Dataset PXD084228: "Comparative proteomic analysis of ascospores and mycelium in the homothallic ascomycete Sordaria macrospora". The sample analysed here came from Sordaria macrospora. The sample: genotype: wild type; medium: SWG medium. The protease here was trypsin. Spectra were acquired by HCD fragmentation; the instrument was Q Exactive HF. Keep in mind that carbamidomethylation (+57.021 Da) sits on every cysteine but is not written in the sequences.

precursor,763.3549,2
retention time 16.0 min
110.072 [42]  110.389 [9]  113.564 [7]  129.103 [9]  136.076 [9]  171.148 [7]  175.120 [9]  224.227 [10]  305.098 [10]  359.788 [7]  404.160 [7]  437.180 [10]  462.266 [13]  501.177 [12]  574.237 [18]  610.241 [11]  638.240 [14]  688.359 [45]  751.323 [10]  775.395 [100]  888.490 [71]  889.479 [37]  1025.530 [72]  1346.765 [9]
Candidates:
1) SM(ox)EHHLSPESLSR, probability 99%
Mass error: -2.5 ppm
From protein: aromatic-amino-acid transaminase (SMACR_04612, A0A8S9A1H6)
Organism: Sordaria macrospora
Peaks accounted for: 775.395 (y7), 1025.530 (y9), 888.490 (y8), 688.359 (y6), 110.072 (immonium H), 574.237 (b5-CH4SO), 638.240 (b5), 462.266 (y4), 501.177 (b4), 610.241 (a5), 751.323 (b6), 437.180 (b4-CH4SO), 175.120 (y1)